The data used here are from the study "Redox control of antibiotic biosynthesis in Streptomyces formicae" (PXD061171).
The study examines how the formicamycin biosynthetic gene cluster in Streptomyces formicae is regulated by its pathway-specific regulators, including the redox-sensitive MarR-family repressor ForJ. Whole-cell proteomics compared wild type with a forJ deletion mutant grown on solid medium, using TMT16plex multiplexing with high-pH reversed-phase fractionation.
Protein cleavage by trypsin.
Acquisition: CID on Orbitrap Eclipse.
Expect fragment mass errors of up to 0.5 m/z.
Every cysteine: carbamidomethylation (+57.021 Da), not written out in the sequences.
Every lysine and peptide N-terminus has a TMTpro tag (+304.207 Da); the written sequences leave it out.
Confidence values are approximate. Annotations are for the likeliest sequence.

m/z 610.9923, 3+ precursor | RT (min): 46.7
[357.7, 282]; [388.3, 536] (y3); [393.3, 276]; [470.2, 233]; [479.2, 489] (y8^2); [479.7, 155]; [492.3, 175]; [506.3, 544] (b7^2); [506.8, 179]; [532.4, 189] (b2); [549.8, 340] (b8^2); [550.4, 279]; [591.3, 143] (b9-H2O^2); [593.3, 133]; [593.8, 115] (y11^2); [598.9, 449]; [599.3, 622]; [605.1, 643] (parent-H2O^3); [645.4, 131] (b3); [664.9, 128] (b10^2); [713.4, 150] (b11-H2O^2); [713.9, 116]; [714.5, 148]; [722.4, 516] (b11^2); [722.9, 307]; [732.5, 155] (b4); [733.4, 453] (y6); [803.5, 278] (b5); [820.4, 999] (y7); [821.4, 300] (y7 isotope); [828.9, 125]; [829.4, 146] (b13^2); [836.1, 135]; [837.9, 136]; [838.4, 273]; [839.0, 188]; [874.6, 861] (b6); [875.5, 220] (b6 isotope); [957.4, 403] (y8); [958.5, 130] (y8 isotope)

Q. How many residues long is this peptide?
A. Number of residues: 14.

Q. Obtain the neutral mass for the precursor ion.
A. A neutral mass of 1829.955 Da follows from (m/z − 1.00728) × 3.

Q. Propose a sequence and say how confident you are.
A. VQLSAAHSTEDVNR [99%]